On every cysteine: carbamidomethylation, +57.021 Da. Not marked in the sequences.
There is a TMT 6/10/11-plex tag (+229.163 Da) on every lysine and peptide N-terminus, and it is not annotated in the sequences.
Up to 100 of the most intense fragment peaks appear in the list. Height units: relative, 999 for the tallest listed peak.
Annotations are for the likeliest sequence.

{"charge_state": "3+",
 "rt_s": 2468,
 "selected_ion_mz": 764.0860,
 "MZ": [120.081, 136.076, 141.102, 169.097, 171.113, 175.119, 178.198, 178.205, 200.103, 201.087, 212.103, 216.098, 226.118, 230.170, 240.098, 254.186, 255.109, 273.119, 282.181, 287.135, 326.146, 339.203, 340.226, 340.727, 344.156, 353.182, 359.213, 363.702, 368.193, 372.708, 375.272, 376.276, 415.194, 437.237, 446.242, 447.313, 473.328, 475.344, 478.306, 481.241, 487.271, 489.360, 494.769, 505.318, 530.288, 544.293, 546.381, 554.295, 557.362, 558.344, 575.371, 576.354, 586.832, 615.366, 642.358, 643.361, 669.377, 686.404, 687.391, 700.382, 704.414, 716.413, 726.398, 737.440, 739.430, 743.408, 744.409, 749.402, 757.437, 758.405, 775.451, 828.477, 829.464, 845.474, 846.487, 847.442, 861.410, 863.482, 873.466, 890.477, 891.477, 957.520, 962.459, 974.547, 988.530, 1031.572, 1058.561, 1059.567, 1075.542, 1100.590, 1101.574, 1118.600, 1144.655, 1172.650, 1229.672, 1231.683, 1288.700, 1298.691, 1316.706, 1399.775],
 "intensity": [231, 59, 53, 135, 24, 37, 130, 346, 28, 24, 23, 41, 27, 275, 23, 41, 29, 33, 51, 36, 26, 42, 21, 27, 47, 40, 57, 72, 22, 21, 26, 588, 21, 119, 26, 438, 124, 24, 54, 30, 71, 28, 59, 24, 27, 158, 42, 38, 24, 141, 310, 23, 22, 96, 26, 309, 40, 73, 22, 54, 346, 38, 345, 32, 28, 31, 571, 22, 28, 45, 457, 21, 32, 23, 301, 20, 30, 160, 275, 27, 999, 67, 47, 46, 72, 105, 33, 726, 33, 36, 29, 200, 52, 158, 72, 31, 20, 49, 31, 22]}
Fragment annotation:
  376.28 y1
  447.31 y2
  575.37 y3
  704.41 y4
  775.45 y5
  846.49 y6
  974.55 y7
  1118.60 y9
  1231.68 y10
  1399.78 y12
  359.21 b1
  487.27 b2
  544.29 b3
  643.36 b4
  744.41 b5
  891.48 b6
  988.53 b7
  1059.57 b8
  1172.65 b9
  1229.67 b10
  1316.71 b11
  557.36 y3-H2O
  558.34 y3-NH3
  686.40 y4-H2O
  687.39 y4-NH3
  757.44 y5-H2O
  828.48 y6-H2O
  829.46 y6-NH3
  957.52 y7-NH3
  1100.59 y9-H2O
  1101.57 y9-NH3
  726.40 b5-H2O
  873.47 b6-H2O
  1298.69 b11-H2O
  615.37 a4
  716.41 a5
  863.48 a6
  1031.57 a8
  1144.66 a9
  758.41 parent-NH3 3+
  141.10 internal PA-CO
  169.10 internal PA
  171.11 internal IG
  200.10 internal QA
  201.09 internal AE
  216.10 internal SQ
  255.11 internal GSQ-H2O
  273.12 internal GSQ
  282.18 internal PAI
  287.14 internal SQA
  339.20 internal PAIG
  344.16 internal GSQA
  554.30 internal PAIGSQ
  120.08 Imm-F
  230.17 tag ion
Rank 1: EQGVTFPAIGSQAAEQAK
Confidence in the match: secure
Not ruled out: n/a
Modifications: only the fixed ones | Molecular formula: C95[13C]8H166N24[15N]2O32 | Calculated monoisotopic mass: 2289.2371 Da | Mass error: -0.4 ppm | Protein: Signal transducing adapter molecule 1 (Stam, P70297) | Position in protein: 137-154 | Species: Mus musculus | Measured neutral mass: 2289.236 Da

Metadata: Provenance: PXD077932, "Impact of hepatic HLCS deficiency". Material from Mus musculus was analysed. The digest was prepared with trypsin. Instrument: Orbitrap Fusion Lumos, HCD.